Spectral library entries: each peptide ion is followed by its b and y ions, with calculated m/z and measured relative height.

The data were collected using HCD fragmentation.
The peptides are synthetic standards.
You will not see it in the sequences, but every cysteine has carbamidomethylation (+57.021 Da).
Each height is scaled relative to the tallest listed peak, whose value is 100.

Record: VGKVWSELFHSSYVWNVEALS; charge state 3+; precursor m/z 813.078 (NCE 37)
BEGIN PEAKS
(110.071 100.0) = imm H
(157.097 11.0) = b2
(219.134 46.0) = y2
(285.192 36.1) = b3
(384.261 91.7) = b4
(635.833 12.0) = b11++
(657.372 7.7) = b6
(679.349 26.5) = b12++
(760.880 78.2) = b13++
(810.414 78.2) = b14++
(903.454 30.4) = b15++
(960.476 44.1) = b16++
(1183.626 8.2) = b10
END PEAKS

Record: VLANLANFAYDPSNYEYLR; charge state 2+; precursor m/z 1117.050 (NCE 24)
BEGIN PEAKS
(175.119 10.8) = y1
(213.160 10.3) = b2
(284.197 5.4) = b3
(288.203 8.2) = y2
(398.240 20.3) = b4
(451.266 11.5) = y3
(511.324 22.5) = b5
(580.309 12.0) = y4
(582.361 14.3) = b6
(696.404 8.9) = b7
(743.372 8.1) = y5
(843.472 18.0) = b8
(857.415 4.6) = y6
(914.509 12.9) = b9
(944.447 5.1) = y7
(975.455 1.3) = y16++
(1010.974 1.8) = y17++
(1041.500 100.0) = y8
(1077.573 6.6) = b10
(1156.527 51.6) = y9
(1192.600 12.8) = b11
(1319.590 57.0) = y10
(1390.627 54.7) = y11
(1537.696 20.0) = y12
(1651.739 22.8) = y13
(1722.776 18.9) = y14
(1835.860 1.9) = y15
END PEAKS

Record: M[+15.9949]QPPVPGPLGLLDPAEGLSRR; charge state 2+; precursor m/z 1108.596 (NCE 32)
BEGIN PEAKS
(175.119 8.2) = y1
(276.101 3.0) = b2
(373.154 3.6) = b3
(569.275 3.6) = b5
(588.358 7.0) = y5
(824.462 7.7) = y16++
(885.490 100.0) = y8
(971.049 35.2) = y19++
(1331.703 8.2) = b13
(1647.918 5.4) = y16
END PEAKS

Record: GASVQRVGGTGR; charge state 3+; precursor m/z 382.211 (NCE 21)
BEGIN PEAKS
(129.066 10.2) = b2
(216.098 3.8) = b3
(351.704 4.6) = y7++
(390.210 2.8) = y4
(415.733 52.2) = y8++
(447.231 5.4) = y5
(465.267 23.9) = y9++
(508.783 100.0) = y10++
END PEAKS

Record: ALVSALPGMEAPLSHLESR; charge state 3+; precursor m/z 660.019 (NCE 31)
BEGIN PEAKS
(175.119 5.3) = y1
(185.128 32.6) = b2
(262.151 9.7) = y2
(284.197 8.7) = b3
(364.688 1.0) = y6++
(371.229 6.4) = b4
(391.194 3.6) = y3
(442.266 7.5) = b5
(469.756 7.6) = y8++
(504.278 4.2) = y4
(505.275 4.2) = y9++
(555.350 3.1) = b6
(569.796 1.4) = y10++
(635.316 4.2) = y11++
(641.337 4.9) = y5
(663.827 4.6) = y12++
(712.354 100.0) = y13++
(728.369 7.7) = y6
(768.896 11.4) = y14++
(804.414 2.3) = y15++
(841.453 2.5) = y7
(847.930 3.2) = y16++
(938.505 51.4) = y8
(1009.543 16.1) = y9
(1138.585 9.8) = y10
(1269.626 2.5) = y11
(1326.647 6.3) = y12
(1423.700 12.8) = y13
END PEAKS

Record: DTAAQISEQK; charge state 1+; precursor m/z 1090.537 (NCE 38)
BEGIN PEAKS
(217.082 28.5) = b2
(288.119 100.0) = b3
(359.156 90.6) = b4
(487.215 35.9) = b5
(491.246 51.1) = y4
END PEAKS

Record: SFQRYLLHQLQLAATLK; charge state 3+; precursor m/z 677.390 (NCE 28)
BEGIN PEAKS
(147.113 34.0) = y1
(235.108 31.2) = b2
(260.197 14.7) = y2
(361.245 6.0) = y3
(432.282 4.7) = y4
(493.306 4.9) = y9++
(503.319 12.2) = y5
(523.283 40.3) = b8++
(561.835 36.3) = y10++
(587.312 100.0) = b9++
(616.403 12.4) = y6
(618.377 3.5) = y11++
(643.854 36.5) = b10++
(707.883 34.6) = b11++
(744.461 27.3) = y7
(764.425 25.5) = b12++
(795.415 16.0) = b6
(799.944 23.6) = b13++
(835.462 31.5) = b14++
(857.545 39.8) = y8
(885.986 22.7) = b15++
(908.499 50.7) = b7
(985.604 33.3) = y9
(1045.558 21.0) = b8
(1122.663 5.6) = y10
END PEAKS

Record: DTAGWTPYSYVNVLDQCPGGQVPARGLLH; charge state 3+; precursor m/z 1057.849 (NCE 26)
BEGIN PEAKS
(156.077 16.1) = y1
(217.082 8.7) = b2
(269.161 5.3) = y2
(288.119 4.1) = b3
(345.140 32.0) = b4
(382.232 3.5) = y7++
(439.266 3.7) = y4
(531.220 29.9) = b5
(601.344 6.7) = y12++
(632.267 42.4) = b6
(681.359 3.8) = y13++
(763.457 31.7) = y7
(859.444 5.0) = y16++
(965.999 8.4) = y18++
(1015.534 9.1) = y19++
(1097.065 7.0) = y20++
(1104.627 4.6) = y11
(1140.581 7.7) = y21++
(1201.680 23.5) = y12
(1222.113 4.4) = y22++
(1270.639 100.0) = y23++
(1321.163 33.0) = y24++
(1361.711 9.5) = y13
(1414.203 4.8) = y25++
(1489.769 13.5) = y14
(1604.796 5.7) = y15
(1717.880 5.8) = y16
(1816.949 3.6) = y17
(1930.992 3.7) = y18
END PEAKS

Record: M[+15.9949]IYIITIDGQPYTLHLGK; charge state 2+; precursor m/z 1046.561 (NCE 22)
BEGIN PEAKS
(204.134 19.4) = y2
(261.127 22.6) = b2
(317.218 19.9) = y3
(424.190 65.9) = b3
(454.277 37.6) = y4
(537.274 94.2) = b4
(567.361 8.7) = y5
(650.358 67.2) = b5
(668.409 6.3) = y6
(751.406 34.9) = b6
(834.970 8.6) = y15++
(864.490 21.8) = b7
(916.501 36.5) = y16++
(928.525 92.5) = y8
(944.997 9.1) = b16++
(973.508 7.2) = b17++
(979.517 30.3) = b8
(1036.538 5.7) = b9
(1056.584 9.2) = y9
(1113.605 69.2) = y10
(1164.597 31.4) = b10
(1228.632 100.0) = y11
(1341.716 35.1) = y12
(1442.764 98.7) = y13
(1555.848 55.4) = y14
(1638.845 5.1) = b14
(1668.932 16.4) = y15
(1775.904 7.4) = b15
(1831.995 6.2) = y16
(1888.988 5.6) = b16
END PEAKS

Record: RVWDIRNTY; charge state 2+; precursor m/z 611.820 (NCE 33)
BEGIN PEAKS
(182.081 4.0) = y1
(256.177 2.7) = b2
(283.129 3.8) = y2
(397.172 1.1) = y3
(413.738 8.3) = b6++
(442.256 4.9) = b3
(470.759 4.9) = b7++
(521.283 4.3) = b8++
(553.273 1.9) = y4
(557.283 100.0) = b4
(666.357 96.3) = y5
(670.367 7.5) = b5
(781.384 3.7) = y6
(826.468 0.8) = b6
(967.463 9.7) = y7
(1066.532 7.6) = y8
END PEAKS

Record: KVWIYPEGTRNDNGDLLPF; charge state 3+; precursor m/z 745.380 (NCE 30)
BEGIN PEAKS
(166.086 1.6) = y1
(228.171 1.3) = b2
(263.139 100.0) = y2
(376.223 1.7) = y3
(414.250 2.4) = b3
(527.334 4.5) = b4
(690.397 6.0) = b5
(730.370 0.8) = b12++
(787.392 0.7) = b13++
(815.902 0.5) = b14++
(873.416 19.6) = b15++
(929.958 19.5) = b16++
(973.514 4.2) = b8
(986.500 18.9) = b17++
END PEAKS

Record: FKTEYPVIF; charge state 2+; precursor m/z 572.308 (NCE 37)
BEGIN PEAKS
(166.086 100.0) = y1
(276.171 23.1) = b2
(279.170 46.8) = y2
(335.166 2.9) = b5++
(383.692 15.9) = b6++
(475.292 4.1) = y4
(506.261 10.2) = b4
(669.324 52.6) = b5
(766.377 11.8) = b6
(865.445 40.0) = b7
(978.529 2.0) = b8
END PEAKS